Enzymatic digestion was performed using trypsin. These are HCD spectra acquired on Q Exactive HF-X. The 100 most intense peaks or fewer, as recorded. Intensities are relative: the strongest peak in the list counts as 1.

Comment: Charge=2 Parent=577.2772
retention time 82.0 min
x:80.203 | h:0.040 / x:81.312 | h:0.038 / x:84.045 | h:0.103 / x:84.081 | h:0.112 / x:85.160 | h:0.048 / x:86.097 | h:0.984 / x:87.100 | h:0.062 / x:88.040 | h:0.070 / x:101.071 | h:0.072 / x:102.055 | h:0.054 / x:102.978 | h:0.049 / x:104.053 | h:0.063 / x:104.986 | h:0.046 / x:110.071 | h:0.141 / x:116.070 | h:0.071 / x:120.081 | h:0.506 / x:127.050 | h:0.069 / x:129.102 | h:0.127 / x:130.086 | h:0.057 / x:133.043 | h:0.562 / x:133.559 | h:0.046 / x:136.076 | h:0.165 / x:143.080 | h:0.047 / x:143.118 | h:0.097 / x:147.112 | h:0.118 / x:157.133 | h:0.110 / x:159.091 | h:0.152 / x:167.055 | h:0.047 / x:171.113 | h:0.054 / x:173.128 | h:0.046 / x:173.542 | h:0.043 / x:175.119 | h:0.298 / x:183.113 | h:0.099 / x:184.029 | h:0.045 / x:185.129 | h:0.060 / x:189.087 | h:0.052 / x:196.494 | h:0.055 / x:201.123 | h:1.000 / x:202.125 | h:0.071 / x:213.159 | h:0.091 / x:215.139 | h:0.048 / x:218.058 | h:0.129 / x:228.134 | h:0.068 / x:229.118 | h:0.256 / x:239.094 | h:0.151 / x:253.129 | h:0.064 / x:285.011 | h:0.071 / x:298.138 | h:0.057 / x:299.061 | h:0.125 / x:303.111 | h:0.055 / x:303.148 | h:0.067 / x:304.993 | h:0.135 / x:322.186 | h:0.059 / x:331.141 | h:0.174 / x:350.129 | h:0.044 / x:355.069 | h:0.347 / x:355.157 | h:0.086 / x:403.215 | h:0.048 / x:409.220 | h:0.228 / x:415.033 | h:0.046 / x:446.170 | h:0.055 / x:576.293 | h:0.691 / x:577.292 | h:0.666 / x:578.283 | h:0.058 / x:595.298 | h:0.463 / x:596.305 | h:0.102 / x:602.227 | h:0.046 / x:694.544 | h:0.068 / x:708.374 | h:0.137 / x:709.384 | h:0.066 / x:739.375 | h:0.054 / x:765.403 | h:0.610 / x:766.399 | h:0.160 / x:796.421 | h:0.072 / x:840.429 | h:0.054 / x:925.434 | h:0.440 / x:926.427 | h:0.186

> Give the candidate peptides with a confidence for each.
DLC[Carbamidomethyl]GLWSFR
Confidence: almost certain

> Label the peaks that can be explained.
* 201.123 = a2
* 86.097 = imm L/I
* 765.403 = y6
* 133.043 = imm C(cam)
* 120.081 = imm F
* 595.298 = y4
* 925.434 = y7
* 175.119 = y1
* 229.118 = b2
* 409.220 = y3
* 331.141 = int(LC[Carbamidomethyl]G)
* 159.091 = imm W
* 218.058 = int(C[Carbamidomethyl]G)
* 596.305 = y4 M+1
* 143.118 = int(GL-28)
* 202.125 = a2 M+1
* 88.040 = a1
* 87.100 = imm L/I M+1
* 322.186 = y2
* 446.170 = b4
* 171.113 = int(GL)

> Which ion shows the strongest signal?
The signal at m/z 201.123 is annotated a2: the first 2 residues (DL), charge 1+, minus CO.

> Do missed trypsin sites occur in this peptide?
None were missed.

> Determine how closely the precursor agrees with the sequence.
Error in ppm: +1.1 (calculated m/z 577.2766).